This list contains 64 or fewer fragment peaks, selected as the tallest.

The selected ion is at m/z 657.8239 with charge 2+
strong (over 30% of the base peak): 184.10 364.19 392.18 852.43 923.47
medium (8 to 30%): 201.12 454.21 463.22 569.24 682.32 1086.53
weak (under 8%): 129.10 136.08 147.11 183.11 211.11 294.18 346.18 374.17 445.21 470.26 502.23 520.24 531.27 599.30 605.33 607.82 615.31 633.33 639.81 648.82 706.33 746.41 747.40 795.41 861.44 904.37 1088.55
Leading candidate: K[Succinyl]YAGILDC[Carbamidomethyl]FK [0.99]
Elemental formula: C60H91N13O18S
Monoisotopic mass: 1313.6326 Da
Share of listed intensity explained: 87%
Cleavages seen: 9 of 9
Protein: ADP,ATP carrier protein 2 (PET9, P18239)
Neutral mass: 1313.633 Da
Fragment assignments: 147.11 (y1), 294.18 (y2), 454.21 (y3), 569.24 (y4), 682.32 (y5), 795.41 (y6), 852.43 (y7), 923.47 (y8), 1086.53 (y9), 392.18 (b2), 463.22 (b3), 520.24 (b4), 633.33 (b5), 746.41 (b6), 861.44 (b7), 129.10 (y1-H2O), 374.17 (b2-H2O), 445.21 (b3-H2O), 502.23 (b4-H2O), 615.31 (b5-H2O), 201.12 (a1), 364.19 (a2), 605.33 (a5), 648.82 (precursor-H2O 2+), 136.08 (Y immonium)

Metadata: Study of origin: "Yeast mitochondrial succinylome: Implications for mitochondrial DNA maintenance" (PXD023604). Organism: Saccharomyces cerevisiae. Sample conditions: material: mitochondria (mitoplasts); genotype: wild type; extract: anti-succinyllysine enrichment. The digest was prepared with trypsin. Precursors were fragmented using HCD; instrument: LTQ Orbitrap Elite.